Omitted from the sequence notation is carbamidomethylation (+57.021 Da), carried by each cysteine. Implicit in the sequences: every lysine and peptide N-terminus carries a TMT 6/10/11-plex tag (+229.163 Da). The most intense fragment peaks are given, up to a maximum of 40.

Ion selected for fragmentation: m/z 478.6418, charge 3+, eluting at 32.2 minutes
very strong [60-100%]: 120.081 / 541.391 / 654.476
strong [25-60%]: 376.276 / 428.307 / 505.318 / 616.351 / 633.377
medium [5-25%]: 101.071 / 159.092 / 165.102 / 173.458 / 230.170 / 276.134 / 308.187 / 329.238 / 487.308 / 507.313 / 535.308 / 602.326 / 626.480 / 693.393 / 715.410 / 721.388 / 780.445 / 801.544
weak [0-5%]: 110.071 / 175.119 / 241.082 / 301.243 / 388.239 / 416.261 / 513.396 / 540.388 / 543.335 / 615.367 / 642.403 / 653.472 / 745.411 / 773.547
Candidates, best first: {"VVLLFQEK": 0.99}
Formula: C63[13C]8H118N12[15N]2O16
Mass error: -1.6 ppm
Protein: Protein Njmu-R1 (C17orf75, Q9HAS0)
Order not fixed by the main ion series: none
Labelled peaks: 101.071 (immonium Q); 120.081 (immonium F); 230.170 (intact tag); 276.134 (int(FQ)); 301.243 (a1); 308.187 (y3-18^2); 329.238 (b1); 376.276 (y1); 428.307 (b2); 487.308 (y2-18); 505.318 (y2); 513.396 (a3); 541.391 (b3); 615.367 (y3-18); 616.351 (y3-17); 626.480 (a4); 633.377 (y3); 654.476 (b4); 773.547 (a5); 780.445 (y4); 801.544 (b5)

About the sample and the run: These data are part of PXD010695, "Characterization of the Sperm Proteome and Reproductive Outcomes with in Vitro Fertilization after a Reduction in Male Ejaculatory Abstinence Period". The sample was obtained from Homo sapiens. Recorded for this sample: material: sperm from semen; clinical group: normal. enzyme=trypsin. Fragment spectra were generated by HCD and measured on Orbitrap Fusion.